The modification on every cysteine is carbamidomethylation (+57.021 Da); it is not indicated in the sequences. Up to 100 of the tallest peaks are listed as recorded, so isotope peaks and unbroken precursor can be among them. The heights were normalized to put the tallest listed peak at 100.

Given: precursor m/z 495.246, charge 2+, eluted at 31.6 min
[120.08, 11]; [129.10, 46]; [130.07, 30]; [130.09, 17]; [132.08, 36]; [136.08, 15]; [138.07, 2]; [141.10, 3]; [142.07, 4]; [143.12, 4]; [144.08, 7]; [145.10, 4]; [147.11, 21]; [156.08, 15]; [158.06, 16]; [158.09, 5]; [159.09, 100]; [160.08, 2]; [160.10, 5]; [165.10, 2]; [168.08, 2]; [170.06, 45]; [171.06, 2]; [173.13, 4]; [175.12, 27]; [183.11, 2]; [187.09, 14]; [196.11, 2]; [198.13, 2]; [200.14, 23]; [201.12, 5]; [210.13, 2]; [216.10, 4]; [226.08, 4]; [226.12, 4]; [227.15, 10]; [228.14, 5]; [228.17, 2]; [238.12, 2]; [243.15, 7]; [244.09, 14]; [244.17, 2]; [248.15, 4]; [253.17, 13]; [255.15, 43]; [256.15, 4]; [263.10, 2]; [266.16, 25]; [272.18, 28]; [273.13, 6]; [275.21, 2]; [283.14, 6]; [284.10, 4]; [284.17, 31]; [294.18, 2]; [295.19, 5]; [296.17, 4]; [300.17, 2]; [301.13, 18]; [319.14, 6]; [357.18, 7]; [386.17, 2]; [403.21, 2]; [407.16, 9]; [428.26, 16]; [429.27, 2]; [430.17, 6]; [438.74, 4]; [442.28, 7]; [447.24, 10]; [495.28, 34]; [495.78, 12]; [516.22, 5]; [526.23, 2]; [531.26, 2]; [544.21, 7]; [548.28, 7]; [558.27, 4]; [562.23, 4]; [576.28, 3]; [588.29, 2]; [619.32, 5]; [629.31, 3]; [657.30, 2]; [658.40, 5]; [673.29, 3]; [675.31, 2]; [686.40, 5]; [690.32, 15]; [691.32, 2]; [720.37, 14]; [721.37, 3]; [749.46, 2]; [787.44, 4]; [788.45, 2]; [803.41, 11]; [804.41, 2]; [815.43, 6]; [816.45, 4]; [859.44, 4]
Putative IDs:
- WLNEYHK (prob. 0.99)
Molecular formula: C47H64N12O12; Monoisotopic mass: 988.4767 Da; Intensity explained: 38%; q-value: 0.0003; From protein: Peptidase, M24 family protein (TDE_1482, Q73MM6); Protein positions: 554-560; Residues the ladder does not order: none
Fragment assignments:
ion	m/z
y1-H2O	129.10
y1-NH3	130.09
immonium Y	136.08
y1	147.11
immonium W	159.09
immonium W iso1	160.10
y2-H2O	266.16
a2	272.18
y2	284.17
b2	300.17
internal LNE	357.18
internal NEY	407.16
internal EYH	430.17
y3	447.24
b4-NH3	526.23
internal NEYH	544.21
y4-H2O	558.27
y4	576.28
y5-NH3	673.29
y5	690.32
y5 iso1	691.32
y6	803.41
y6 iso1	804.41

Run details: Sample: Treponema denticola ATCC 35405. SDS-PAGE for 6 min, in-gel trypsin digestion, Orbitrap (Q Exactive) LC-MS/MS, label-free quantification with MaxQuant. The digestion used trypsin. The instrument in this experiment was Q Exactive.